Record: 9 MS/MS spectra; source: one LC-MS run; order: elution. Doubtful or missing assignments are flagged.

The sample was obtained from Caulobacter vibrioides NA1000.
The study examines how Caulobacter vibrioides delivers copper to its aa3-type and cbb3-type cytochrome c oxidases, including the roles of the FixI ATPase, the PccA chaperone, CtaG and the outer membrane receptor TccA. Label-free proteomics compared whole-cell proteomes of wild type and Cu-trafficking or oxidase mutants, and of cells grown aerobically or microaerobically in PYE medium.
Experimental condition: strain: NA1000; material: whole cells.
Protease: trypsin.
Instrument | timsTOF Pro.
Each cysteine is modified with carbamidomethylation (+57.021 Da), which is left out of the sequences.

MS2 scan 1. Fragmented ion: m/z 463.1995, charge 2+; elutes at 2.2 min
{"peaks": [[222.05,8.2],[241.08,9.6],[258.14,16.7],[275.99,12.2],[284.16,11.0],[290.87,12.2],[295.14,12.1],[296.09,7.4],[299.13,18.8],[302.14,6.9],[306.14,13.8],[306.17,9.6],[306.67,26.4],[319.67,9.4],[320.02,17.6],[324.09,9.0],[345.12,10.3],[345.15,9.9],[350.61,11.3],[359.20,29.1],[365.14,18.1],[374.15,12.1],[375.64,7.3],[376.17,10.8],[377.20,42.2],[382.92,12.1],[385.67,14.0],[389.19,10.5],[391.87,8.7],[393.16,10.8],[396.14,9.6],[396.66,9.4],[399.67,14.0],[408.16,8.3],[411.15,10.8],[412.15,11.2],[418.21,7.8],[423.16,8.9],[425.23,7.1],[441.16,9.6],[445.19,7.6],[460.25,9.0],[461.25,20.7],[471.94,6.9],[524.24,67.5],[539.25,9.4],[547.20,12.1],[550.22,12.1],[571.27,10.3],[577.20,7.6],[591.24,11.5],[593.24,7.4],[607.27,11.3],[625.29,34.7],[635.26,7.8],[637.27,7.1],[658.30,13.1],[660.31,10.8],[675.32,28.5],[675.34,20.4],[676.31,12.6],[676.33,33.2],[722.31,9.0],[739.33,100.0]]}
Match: GENTM(ox)TEK (0.99)
Molecular formula: C35H60N10O17S
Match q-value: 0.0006
Residues the ladder does not order: G1-E2, T6-K8
Marked peaks: 258.14 -> y2-H2O, 359.20 -> y3-H2O, 377.20 -> y3, 524.24 -> y4, 607.27 -> y5-H2O, 625.29 -> y5, 722.31 -> y6-NH3, 739.33 -> y6

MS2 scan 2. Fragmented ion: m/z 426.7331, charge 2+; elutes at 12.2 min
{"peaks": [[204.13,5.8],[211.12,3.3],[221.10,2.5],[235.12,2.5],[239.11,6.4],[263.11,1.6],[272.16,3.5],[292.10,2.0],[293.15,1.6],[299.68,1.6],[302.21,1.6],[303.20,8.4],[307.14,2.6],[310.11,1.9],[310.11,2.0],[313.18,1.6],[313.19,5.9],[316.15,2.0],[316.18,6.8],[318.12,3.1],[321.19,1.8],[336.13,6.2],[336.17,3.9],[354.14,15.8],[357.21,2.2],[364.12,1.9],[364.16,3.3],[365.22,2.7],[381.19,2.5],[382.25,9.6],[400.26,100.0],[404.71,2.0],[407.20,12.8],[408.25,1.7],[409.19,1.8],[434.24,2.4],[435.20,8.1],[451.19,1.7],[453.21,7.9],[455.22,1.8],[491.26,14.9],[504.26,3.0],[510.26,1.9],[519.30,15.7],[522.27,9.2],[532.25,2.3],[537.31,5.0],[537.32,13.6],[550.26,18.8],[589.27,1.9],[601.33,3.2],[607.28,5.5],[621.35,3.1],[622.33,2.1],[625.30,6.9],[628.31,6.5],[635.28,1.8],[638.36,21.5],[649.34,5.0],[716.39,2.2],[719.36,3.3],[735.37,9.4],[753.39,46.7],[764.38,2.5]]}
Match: VDTHPVGK (0.99)
Molecular formula: C37H61N11O12
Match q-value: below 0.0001
Residues the ladder does not order: G7-K8
Marked peaks: 204.13 -> y2, 211.12 -> int. TH-CO, 221.10 -> int. TH-H2O, 239.11 -> int. TH, 303.20 -> y3, 316.15 -> b3, 336.13 -> int. DTH-H2O, 336.17 -> int. THP, 354.14 -> int. DTH, 400.26 -> y4, 435.20 -> b4-H2O, 451.19 -> int. DTHP, 453.21 -> b4, 522.27 -> a5, 532.25 -> b5-H2O, 537.32 -> y5, 550.26 -> b5, 638.36 -> y6, 649.34 -> b6, 735.37 -> y7-H2O, 753.39 -> y7

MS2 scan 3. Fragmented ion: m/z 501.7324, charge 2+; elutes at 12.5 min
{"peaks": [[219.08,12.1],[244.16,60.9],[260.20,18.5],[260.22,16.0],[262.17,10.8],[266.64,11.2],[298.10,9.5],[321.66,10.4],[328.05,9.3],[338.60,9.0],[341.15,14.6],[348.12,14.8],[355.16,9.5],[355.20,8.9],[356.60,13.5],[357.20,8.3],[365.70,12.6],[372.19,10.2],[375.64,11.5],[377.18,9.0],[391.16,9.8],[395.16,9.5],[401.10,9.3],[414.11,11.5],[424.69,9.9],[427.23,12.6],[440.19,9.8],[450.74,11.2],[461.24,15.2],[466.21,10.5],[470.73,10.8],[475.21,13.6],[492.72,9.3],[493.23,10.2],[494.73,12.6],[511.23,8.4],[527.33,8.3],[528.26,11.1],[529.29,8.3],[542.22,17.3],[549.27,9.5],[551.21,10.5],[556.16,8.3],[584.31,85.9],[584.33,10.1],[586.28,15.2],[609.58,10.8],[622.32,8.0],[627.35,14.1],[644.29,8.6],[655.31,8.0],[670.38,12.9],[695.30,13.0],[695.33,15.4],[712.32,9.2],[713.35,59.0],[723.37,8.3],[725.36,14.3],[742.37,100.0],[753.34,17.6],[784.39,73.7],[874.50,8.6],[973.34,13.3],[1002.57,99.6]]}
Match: AM(ox)AEPQDPK (0.99)
Molecular formula: C41H67N11O16S
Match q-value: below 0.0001
Residues the ladder does not order: P5-D7, P8-K9
Marked peaks: 219.08 -> b2, 244.16 -> y2, 341.15 -> int. PQD, 348.12 -> int. M(ox)AE, 355.16 -> b4-CH4SO, 466.21 -> y8++, 492.72 -> p-H2O++, 584.31 -> y5, 695.30 -> b7-CH4SO, 695.33 -> y6-H2O, 713.35 -> y6, 784.39 -> y7

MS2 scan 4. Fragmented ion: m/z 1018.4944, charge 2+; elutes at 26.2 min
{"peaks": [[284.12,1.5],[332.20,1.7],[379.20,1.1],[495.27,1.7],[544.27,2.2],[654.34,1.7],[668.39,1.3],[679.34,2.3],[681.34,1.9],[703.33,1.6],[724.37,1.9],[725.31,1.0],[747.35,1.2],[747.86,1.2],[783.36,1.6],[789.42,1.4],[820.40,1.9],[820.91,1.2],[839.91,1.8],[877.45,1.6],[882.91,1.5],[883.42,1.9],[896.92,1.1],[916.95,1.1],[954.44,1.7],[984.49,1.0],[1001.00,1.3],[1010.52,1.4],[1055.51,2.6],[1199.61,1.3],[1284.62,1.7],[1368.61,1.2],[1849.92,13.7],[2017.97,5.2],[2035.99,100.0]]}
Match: ADPLFHASAAGQSDSHLSPK (0.90)
Molecular formula: C88H134N26O30
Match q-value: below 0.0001
Residues the ladder does not order: A1-D2, S8-A10, G11-D14, S15-S18, P19-K20
Marked peaks: 284.12 -> b3, 379.20 -> b4-H2O, 544.27 -> b5, 681.34 -> b6, 820.40 -> y16++, 896.92 -> b18++, 916.95 -> y18-NH3++, 1055.51 -> y10, 1284.62 -> y13, 1368.61 -> b14, 1849.92 -> y18, 2035.99 -> p

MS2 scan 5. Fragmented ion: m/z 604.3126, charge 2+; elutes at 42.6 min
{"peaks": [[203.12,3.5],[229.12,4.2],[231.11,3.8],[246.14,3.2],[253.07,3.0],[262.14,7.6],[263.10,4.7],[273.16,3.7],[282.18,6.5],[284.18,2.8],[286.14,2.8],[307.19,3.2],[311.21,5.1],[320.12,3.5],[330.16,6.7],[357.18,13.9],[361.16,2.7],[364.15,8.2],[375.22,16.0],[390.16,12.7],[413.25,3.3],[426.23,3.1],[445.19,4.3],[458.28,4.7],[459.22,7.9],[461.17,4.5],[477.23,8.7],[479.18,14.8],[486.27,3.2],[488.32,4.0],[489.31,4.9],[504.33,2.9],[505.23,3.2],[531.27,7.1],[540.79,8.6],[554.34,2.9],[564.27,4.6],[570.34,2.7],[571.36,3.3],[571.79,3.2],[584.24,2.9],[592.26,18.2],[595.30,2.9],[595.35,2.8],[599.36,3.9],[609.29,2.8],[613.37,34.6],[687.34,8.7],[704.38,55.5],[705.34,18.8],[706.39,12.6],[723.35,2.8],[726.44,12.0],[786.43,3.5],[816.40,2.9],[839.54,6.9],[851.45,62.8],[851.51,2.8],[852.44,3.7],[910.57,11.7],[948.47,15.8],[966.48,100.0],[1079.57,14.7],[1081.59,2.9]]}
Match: GALDFTDLIDK (0.99)
Molecular formula: C54H86N12O19
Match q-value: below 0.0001
Residues the ladder does not order: G1-A2, T6-D7, D10-K11
Marked peaks: 229.12 -> int. LD, 262.14 -> y2, 357.18 -> b4, 364.15 -> int. DFT, 375.22 -> y3, 426.23 -> y7++, 477.23 -> int. LDFT, 479.18 -> int. DFTD, 488.32 -> y4, 531.27 -> y9-H2O++, 595.30 -> p-H2O++, 704.38 -> y6, 851.45 -> y7, 948.47 -> y8-H2O, 966.48 -> y8, 1079.57 -> y9

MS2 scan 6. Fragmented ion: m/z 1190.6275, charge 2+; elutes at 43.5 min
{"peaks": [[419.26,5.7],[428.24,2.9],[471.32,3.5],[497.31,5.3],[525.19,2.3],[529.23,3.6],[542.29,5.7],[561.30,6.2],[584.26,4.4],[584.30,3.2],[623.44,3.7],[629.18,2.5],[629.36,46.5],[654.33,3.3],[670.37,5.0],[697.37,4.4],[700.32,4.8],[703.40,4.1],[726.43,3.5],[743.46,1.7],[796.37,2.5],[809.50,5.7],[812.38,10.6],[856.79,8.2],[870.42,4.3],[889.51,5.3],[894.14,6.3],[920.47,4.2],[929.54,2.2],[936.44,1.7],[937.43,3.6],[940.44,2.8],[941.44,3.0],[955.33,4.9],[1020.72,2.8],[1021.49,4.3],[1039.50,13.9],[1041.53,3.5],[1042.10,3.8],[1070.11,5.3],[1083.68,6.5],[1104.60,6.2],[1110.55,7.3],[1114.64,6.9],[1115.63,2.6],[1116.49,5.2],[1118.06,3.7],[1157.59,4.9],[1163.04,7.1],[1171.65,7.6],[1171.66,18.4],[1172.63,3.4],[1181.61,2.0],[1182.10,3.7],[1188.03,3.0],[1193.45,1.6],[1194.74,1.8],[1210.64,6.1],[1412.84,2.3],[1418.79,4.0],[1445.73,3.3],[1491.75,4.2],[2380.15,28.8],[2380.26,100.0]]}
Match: DGAPATADLQVAVGPGAFLPQGTVK (0.90)
Molecular formula: C106H170N28O34
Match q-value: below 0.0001
Residues the ladder does not order: D1-G2, A3-A7, D8-L9, P15-A17, F18-L19, P20-K25
Marked peaks: 584.26 -> b7, 629.36 -> y6, 812.38 -> b9, 889.51 -> y8, 940.44 -> b10, 941.44 -> b10 isotope, 1021.49 -> b11-H2O, 1039.50 -> b11, 1104.60 -> y23++, 1110.55 -> b12, 1114.64 -> y11, 1171.65 -> y12, 1181.61 -> p-H2O++, 1182.10 -> p-NH3++, 1491.75 -> b17, 2380.26 -> p

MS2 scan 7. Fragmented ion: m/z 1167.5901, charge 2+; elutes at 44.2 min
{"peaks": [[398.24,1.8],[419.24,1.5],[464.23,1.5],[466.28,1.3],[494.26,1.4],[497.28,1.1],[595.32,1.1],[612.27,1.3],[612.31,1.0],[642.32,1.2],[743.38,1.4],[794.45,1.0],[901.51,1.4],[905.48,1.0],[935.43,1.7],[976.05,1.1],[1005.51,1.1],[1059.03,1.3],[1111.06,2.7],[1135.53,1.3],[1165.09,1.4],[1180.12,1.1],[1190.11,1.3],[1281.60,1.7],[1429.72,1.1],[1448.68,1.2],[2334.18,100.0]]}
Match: LPGGGPYTPTGGQVFIMGNAMLR (0.90)
Molecular formula: C104H164N28O29S2
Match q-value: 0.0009
Residues the ladder does not order: P2-G4, G5-Y7, P9-F15, I16-A20, M21-R23
Marked peaks: 419.24 -> y3, 642.32 -> b7, 743.38 -> b8, 905.48 -> y8, 1005.51 -> y19++, 1111.06 -> y22++, 1429.72 -> b15, 2334.18 -> p

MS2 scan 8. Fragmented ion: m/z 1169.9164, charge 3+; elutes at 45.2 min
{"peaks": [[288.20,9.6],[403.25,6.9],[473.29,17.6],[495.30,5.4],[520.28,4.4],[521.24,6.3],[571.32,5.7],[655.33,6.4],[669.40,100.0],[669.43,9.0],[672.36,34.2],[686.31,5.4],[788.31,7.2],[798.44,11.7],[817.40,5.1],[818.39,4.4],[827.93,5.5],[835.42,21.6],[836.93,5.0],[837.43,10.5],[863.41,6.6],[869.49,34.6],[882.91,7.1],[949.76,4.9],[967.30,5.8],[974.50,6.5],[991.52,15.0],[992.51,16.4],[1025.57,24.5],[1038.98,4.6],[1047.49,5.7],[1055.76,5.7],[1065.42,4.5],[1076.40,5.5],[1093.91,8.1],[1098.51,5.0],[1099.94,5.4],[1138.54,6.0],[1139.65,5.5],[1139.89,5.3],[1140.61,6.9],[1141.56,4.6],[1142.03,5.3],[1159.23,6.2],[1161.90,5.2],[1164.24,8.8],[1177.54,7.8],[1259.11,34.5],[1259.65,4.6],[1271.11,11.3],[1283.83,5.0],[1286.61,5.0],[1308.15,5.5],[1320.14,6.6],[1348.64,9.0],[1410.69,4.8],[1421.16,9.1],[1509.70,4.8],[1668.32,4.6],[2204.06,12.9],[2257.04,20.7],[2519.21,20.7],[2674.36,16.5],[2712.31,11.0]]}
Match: TTLNELYGVSLNSDQEAQEYLNGVAEPVANIR (0.90)
Molecular formula: C151H239N41O55
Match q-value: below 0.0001
Residues the ladder does not order: T1-L6, G8-V9, S10-A17, Q18-N22, G23-V24, P27-V28, A29-N30, I31-R32
Marked peaks: 288.20 -> y2, 473.29 -> y4, 655.33 -> b6-NH3, 669.40 -> y6, 672.36 -> b6, 798.44 -> y7, 817.40 -> b7-H2O, 818.39 -> b7-NH3, 827.93 -> y15-H2O++, 835.42 -> b7, 836.93 -> y15++, 869.49 -> y8, 974.50 -> b9-NH3, 991.52 -> b9, 992.51 -> y18-NH3++, 1025.57 -> y10, 1164.24 -> p-NH3+++, 1259.11 -> y23++

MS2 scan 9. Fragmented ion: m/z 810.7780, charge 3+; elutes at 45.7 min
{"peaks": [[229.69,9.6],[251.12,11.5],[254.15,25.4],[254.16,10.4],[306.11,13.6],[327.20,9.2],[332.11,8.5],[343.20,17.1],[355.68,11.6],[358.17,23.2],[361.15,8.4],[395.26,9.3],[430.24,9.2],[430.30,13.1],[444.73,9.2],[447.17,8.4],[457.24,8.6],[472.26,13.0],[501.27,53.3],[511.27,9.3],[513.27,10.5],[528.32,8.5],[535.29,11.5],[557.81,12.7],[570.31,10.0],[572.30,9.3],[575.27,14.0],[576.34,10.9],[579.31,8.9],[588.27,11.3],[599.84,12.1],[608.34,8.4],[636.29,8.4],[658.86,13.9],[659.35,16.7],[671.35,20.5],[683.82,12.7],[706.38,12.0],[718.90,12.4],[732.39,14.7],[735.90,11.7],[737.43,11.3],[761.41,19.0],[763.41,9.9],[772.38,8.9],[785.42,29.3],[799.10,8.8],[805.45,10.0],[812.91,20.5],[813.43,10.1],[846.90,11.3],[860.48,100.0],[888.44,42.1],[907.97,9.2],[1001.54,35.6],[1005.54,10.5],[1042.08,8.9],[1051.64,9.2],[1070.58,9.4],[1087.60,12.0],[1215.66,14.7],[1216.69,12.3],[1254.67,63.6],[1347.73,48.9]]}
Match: KAM(ox)LEDIAILTGAQVVSEDIGIK (0.45) or KAM(ox)LEDIAILTGAQVVSEDLGIK (0.45)
Marked peaks, taking the likeliest candidate: 327.20 -> int. QVV, 343.20 -> int. LTGA, 358.17 -> int. TGAQ, 430.30 -> y4, 444.73 -> b8++, 501.27 -> b9++, 535.29 -> y10-H2O++, 557.81 -> b10++, 608.34 -> b11++, 658.86 -> y13++, 761.41 -> y7, 860.48 -> y8, 888.44 -> b8, 1001.54 -> b9, 1070.58 -> y10-NH3, 1087.60 -> y10, 1215.66 -> b11, 1254.67 -> b12-H2O